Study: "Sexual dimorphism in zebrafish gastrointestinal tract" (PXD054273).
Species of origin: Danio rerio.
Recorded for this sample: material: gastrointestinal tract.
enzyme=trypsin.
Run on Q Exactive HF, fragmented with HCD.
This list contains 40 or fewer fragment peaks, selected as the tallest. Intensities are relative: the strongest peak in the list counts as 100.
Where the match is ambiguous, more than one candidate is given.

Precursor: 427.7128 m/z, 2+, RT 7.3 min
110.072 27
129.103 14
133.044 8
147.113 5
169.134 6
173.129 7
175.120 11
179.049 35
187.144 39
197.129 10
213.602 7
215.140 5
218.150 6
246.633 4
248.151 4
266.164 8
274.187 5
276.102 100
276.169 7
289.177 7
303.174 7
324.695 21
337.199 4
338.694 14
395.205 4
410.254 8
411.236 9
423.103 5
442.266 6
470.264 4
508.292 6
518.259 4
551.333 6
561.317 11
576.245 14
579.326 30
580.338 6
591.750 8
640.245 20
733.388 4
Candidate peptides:
- HKELAPC[Carbamidomethyl], 95%
Modifications: carbamidomethylation on C7 | Elemental formula: C36H59N11O11S | Precursor mass error: -0.7 ppm | Bonds covered: 5 of 6 | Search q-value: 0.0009 | Protein match: Small ribosomal subunit protein eS19 (rps19, A0A0R4IJ49) | Residues the ladder does not order: H1-K2
Annotation:
276.102	y2
179.049	y1
579.326	b5
110.072	immonium H
338.694	b6^2+
561.317	b5-H2O
266.164	b2
133.044	immonium C(cam)
442.266	internal-KELA
508.292	b4
551.333	a5
248.151	b2-H2O
395.205	b3